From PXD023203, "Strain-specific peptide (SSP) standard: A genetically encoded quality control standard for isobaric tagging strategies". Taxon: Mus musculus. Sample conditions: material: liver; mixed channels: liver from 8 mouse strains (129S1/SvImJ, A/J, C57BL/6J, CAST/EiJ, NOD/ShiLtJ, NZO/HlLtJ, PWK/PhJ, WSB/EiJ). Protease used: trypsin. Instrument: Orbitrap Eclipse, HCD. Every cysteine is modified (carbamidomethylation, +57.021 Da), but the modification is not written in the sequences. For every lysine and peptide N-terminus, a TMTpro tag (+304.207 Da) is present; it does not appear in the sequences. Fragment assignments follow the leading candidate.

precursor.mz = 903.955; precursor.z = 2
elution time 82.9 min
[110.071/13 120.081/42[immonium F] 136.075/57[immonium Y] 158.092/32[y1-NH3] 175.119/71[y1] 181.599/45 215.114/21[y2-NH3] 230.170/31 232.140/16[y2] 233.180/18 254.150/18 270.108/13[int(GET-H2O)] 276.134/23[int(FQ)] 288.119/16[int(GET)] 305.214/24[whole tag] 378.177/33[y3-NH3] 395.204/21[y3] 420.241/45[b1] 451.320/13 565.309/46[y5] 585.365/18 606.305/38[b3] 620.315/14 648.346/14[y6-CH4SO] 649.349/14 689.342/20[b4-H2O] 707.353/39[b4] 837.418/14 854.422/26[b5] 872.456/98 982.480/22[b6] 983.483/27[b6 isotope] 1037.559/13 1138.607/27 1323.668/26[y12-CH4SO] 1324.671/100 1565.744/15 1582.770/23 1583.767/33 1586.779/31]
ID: DGETFQLM(+15.99)GLYGR [almost certain]
Modifications: oxidation on M8
Molecular formula: C73[13C]7H124N18[15N]2O25S
Observed mass: 1805.895 Da
Order not fixed by the main ion series: G2-E3, L7-M8, G9-L10